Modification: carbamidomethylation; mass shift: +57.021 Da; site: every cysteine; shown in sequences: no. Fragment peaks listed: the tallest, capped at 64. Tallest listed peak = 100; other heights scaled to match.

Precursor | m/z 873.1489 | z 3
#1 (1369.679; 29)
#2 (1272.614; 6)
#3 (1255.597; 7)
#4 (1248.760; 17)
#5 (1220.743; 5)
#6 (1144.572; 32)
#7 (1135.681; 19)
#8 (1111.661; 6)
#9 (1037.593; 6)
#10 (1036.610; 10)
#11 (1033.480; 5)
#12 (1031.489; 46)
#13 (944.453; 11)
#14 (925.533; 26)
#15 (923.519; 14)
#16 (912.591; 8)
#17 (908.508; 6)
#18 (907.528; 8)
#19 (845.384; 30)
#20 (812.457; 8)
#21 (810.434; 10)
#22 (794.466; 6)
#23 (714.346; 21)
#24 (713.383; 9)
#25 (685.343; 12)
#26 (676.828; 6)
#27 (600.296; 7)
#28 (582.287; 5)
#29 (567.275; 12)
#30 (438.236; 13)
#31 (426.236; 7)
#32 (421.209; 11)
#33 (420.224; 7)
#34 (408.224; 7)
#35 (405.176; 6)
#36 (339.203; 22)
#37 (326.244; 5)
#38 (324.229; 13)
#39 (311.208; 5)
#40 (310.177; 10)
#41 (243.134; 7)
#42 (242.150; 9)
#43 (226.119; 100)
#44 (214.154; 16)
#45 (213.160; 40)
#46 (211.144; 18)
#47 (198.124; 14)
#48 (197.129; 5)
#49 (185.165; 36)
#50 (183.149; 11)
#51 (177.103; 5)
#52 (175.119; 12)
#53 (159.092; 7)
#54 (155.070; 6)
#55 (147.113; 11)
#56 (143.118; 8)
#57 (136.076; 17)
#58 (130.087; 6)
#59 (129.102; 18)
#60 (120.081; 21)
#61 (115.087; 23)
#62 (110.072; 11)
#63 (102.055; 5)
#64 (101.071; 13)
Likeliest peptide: VLIENDKLPLLPQISVMFEQYK
Est. probability: 0.99
Chemical formula: C122H197N27O34S
Monoisotopic mass: 2616.4237 Da
Matched intensity: 80%
Measured neutral mass: 2616.425 Da
Order not fixed by the main ion series: V1-L2, E4-K7, P9-L10
Fragment matches:
101.07 → immonium Q
102.06 → immonium E
120.08 → immonium F
129.10 → y1-H2O
130.09 → y1-NH3
136.08 → immonium Y
147.11 → y1
183.15 → LP-CO internal
185.17 → a2
198.12 → PQ-CO internal
211.14 → LP internal
213.16 → b2
214.15 → QI-CO internal
226.12 → PQ internal
242.15 → QI internal
243.13 → IE internal
310.18 → y2
324.23 → LPL internal
326.24 → b3
339.20 → LPQ internal
405.18 → FEQ internal
420.22 → y3-H2O
421.21 → y3-NH3
426.24 → PQIS internal
438.24 → y3
567.28 → y4
676.83 → y11-NH3^2
685.34 → y11^2
714.35 → y5
812.46 → b7
845.38 → y6
907.53 → b8-H2O
908.51 → b8-NH3
925.53 → b8
944.45 → y7
1031.49 → y8
1135.68 → b10
1144.57 → y9
1248.76 → b11
1255.60 → y10-NH3
1272.61 → y10
1369.68 → y11

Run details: The origin of the sample is Methylomonas sp. Sample conditions: strain: DH-1; material: cells; medium: nitrate mineral salts medium with 20% methane. Protein digestion was performed with trypsin. Note that the data were acquired on Q Exactive Plus with HCD fragmentation.